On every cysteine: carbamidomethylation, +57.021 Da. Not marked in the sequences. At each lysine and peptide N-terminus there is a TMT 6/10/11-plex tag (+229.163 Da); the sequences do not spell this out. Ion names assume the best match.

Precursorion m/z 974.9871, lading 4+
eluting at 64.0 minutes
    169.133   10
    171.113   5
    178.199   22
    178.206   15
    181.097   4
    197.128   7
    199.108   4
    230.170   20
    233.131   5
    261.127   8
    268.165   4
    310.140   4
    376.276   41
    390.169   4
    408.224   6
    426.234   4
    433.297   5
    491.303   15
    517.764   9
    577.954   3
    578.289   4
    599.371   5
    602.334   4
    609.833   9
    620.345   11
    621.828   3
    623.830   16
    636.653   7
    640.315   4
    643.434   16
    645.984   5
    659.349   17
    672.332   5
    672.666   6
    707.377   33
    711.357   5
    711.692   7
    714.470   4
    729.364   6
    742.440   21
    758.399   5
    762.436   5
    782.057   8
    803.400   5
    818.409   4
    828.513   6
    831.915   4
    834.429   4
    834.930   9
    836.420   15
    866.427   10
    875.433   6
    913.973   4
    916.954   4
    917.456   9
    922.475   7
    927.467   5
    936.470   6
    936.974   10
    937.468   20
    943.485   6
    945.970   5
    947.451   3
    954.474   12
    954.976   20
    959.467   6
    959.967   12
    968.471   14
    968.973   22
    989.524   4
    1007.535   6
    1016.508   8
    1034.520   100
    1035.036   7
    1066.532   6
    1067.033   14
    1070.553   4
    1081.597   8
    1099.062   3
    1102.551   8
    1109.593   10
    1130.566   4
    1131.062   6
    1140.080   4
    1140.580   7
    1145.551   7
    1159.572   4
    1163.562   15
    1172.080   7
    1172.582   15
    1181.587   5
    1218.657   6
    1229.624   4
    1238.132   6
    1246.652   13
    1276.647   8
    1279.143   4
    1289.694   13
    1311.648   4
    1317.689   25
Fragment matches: 169.133 [int. PV-CO], 171.113 [int. VA], 181.097 [int. PT-H2O], 197.128 [int. PV], 199.108 [int. PT], 230.170 [tag ion], 233.131 [int. LM[+15.9949]-CO], 261.127 [int. LM[+15.9949]], 268.165 [int. PVA], 376.276 [y1], 390.169 [int. M[+15.9949]IE], 426.234 [int. PVAGT], 491.303 [y2], 517.764 [y7²⁺], 602.334 [y3-H2O], 620.345 [y3], 623.830 [b8²⁺], 645.984 [b14³⁺], 659.349 [b9²⁺], 707.377 [y4], 711.357 [b16³⁺], 711.692 [b16³⁺ 13C], 742.440 [b4], 758.399 [b11²⁺], 818.409 [y5-H2O], 831.915 [b12²⁺], 836.420 [y5], 866.427 [b13-H2O²⁺], 875.433 [b13²⁺], 937.468 [y6], 959.467 [b14-H2O²⁺], 959.967 [b14-NH3²⁺], 968.471 [b14²⁺], 968.973 [b14²⁺ 13C], 1016.508 [y7-H2O], 1034.520 [y7], 1066.532 [b16²⁺], 1067.033 [b16²⁺ 13C], 1081.597 [a7], 1109.593 [b7], 1130.566 [b18²⁺], 1131.062 [b18²⁺ 13C], 1145.551 [y8-H2O], 1163.562 [y8], 1172.080 [b19-H2O²⁺], 1172.582 [b19-NH3²⁺], 1218.657 [a8], 1229.624 [b8-NH3], 1246.652 [b8], 1276.647 [y9], 1289.694 [a9], 1317.689 [b9]
Candidate: RLQDYGFHAPTM[+15.9949]SWPVAGTLM[+15.9949]IEPTESEDK
Confidence: 99%
Other candidates: nothing close
Mods: oxidation on M12 and oxidation on M21
Formula: C167[13C]8H268N40[15N]2O54S2
Monoisotopic mass: 3895.9167 Da
Backbone bonds with an ion: 19 of 29
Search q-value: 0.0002
From protein: Glycine dehydrogenase (decarboxylating), mitochondrial (Gldc, Q91W43)
Protein positions: 889-918
Protein's organism: Mus musculus
Observed mass: 3895.919 Da
Order not fixed by the main ion series: R1-D4, Y5-F7, P10-T11, P15-V16, A17-G18, T19-M21

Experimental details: The biological source of the sample is Mus musculus. Recorded for this sample: run type: fraction series; material: liver; genotype: Hlcs floxed; time: 24 h fasted; tmt mix: eGFP-injected control and iCre-injected Hlcs liver knockout; fraction: 7. Protease: trypsin. Acquired on Orbitrap Fusion Lumos with HCD.